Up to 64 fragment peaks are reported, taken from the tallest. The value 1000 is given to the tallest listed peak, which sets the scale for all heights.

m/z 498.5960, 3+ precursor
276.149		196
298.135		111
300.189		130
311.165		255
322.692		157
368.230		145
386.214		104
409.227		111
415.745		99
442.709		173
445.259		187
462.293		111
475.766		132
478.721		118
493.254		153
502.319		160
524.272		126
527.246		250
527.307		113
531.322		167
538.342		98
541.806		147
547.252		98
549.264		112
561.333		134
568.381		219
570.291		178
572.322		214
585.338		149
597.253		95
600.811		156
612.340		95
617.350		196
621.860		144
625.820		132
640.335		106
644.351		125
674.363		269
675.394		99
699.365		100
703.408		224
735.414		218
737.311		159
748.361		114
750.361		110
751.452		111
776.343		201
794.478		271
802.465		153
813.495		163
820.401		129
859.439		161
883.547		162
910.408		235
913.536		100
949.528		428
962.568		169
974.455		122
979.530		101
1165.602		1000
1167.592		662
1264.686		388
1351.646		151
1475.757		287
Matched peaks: 502.319 -> y4, 617.350 -> y5 +D, 802.465 -> y7 +GK, 949.528 -> y8 +F, 1165.602 -> y10 +TD, 1264.686 -> y11 +V, 524.272 -> y9-NH3^2+, 674.363 -> y12-H2O^2+, 527.246 -> b5-H2O, 859.439 -> b8-H2O, 974.455 -> b9-H2O, 600.811 -> b11-H2O^2+
ID: QTVTDFGKDLIEK - high
Elemental formula: C66H108N16O23 | Mass error: -7.5 ppm | Bond coverage: 6 of 12 | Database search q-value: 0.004 | Protein's organism: Sus scrofa | Stretches of unproven order: Q1-T2, T4-D5, G7-K8, L10-K13

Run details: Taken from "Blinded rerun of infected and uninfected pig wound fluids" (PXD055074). Derived from Sus scrofa domesticus. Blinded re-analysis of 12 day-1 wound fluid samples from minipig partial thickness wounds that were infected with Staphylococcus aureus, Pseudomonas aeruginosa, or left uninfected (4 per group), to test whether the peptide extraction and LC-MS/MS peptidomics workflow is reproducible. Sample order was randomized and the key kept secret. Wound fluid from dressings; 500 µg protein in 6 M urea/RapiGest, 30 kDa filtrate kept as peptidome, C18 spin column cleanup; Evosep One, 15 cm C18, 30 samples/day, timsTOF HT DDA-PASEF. The digest was prepared with trypsin. The peptides were measured on timsTOF HT.